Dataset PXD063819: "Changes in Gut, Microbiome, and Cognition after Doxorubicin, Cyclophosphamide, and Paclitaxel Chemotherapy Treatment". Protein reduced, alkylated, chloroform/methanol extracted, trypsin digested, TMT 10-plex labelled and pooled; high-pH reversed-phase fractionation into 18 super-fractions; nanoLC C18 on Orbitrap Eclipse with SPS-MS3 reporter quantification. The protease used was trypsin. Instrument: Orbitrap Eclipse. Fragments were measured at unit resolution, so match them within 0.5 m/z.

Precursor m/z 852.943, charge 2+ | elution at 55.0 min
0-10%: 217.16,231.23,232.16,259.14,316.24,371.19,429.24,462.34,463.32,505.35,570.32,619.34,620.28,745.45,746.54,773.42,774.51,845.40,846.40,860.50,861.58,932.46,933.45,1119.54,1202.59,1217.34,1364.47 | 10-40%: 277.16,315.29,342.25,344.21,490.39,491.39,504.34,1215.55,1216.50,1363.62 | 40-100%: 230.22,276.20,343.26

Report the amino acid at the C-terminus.
Residue: arginine (R).

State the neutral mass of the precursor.
First m/z − 1.00728, then × 2: 1703.871 Da.

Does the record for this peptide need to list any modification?
Yes. On the peptide: a TMT 6/10/11-plex tag on the N-terminus.

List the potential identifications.
[TMT6plex]-IFPWSPEDIDTR (99%)

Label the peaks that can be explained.
ion	m/z
y2-NH3	259.14
y2	276.20
a1	315.29
b1	343.26
a2	462.34
b2	490.39
y4	504.34
y4 13C	505.35
b3-NH3	570.32
y5	619.34
a4	745.45
b4	773.42
y7	845.40
b5	860.50
y8	932.46
y10	1215.55

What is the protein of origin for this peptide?
Pancreatic lipase-related protein 2 (Pnliprp2, P17892), residues 57 to 68.

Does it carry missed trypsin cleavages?
None present.

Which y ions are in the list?
y2, y4, y5, y7, y8 and y10.